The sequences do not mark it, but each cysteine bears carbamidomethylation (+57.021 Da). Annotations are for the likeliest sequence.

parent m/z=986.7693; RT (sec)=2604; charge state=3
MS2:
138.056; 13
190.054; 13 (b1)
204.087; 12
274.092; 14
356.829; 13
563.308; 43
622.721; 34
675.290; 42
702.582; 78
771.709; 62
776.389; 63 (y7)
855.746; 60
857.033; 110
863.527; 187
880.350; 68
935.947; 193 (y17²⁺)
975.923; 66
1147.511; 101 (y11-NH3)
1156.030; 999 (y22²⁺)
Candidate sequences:
1. [Acetyl]-M[Oxidation]ENNTPNGGDRPQHTSASTESQETGVR (tentative, 60%)

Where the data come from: The study's record names Homo sapiens and Toxoplasma gondii RH. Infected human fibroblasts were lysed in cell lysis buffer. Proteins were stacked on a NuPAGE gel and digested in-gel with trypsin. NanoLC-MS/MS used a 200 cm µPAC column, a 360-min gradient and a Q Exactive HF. Recorded for this sample: strain: RH AP2XII-1 mAID / AP2XI-2 mAID; material: infected human foreskin fibroblast cells; genotype: AP2XII-1 and AP2XI-2 conditional double knockdown (auxin-inducible degron); treatment: indole-3-acetic acid (AP2 depletion); time: 48 h; medium: DMEM with 10% fetal bovine serum. The sample was digested using trypsin. The instrument was Q Exactive HF.